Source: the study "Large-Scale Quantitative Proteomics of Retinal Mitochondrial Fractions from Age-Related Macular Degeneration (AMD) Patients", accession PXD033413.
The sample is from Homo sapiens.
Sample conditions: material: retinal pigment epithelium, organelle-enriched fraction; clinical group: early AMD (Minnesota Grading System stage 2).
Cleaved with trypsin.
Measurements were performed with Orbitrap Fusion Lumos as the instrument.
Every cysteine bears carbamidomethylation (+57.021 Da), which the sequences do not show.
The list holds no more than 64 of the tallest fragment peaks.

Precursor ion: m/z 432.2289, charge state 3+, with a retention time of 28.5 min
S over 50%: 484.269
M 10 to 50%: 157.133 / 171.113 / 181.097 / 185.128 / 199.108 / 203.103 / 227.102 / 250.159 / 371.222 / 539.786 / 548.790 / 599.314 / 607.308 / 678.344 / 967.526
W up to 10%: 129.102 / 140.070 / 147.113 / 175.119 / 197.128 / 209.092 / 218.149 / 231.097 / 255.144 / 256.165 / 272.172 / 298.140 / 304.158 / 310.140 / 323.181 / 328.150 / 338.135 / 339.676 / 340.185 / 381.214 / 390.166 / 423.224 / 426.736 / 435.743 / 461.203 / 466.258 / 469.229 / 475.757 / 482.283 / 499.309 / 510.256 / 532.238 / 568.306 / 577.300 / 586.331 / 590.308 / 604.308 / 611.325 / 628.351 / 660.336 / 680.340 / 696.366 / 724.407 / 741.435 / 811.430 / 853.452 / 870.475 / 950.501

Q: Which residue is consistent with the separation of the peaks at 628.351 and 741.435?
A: Measured gap 113.084 versus residue mass 113.084: a match to leucine or isoleucine (L/I).

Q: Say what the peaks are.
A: 175.119 = y1, 272.172 = y2, 499.309 = y4, 250.159 = y4++, 628.351 = y5, 741.435 = y6, 371.222 = y6++, 870.475 = y7, 435.743 = y7++, 967.526 = y8, 484.269 = y8++, 323.181 = y8+++, 548.790 = y9++, 599.314 = y10++, 199.108 = b2, 328.150 = b3, 255.144 = y2-NH3, 482.283 = y4-NH3, 611.325 = y5-NH3, 724.407 = y6-NH3, 853.452 = y7-NH3, 426.736 = y7-H2O++, 950.501 = y8-NH3, 475.757 = y8-NH3++, 539.786 = y9-H2O++, 590.308 = y10-H2O++, 181.097 = b2-H2O, 310.140 = b3-H2O, 171.113 = a2, 203.103 = internal-TE-CO, 209.092 = internal-EP-H2O, 227.102 = internal-EP, 231.097 = internal-TE, 340.185 = internal-PEI, 469.229 = internal-EPEI, 696.366 = internal-PEIEAR

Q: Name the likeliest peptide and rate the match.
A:
1. PTEPEIEARPR 99%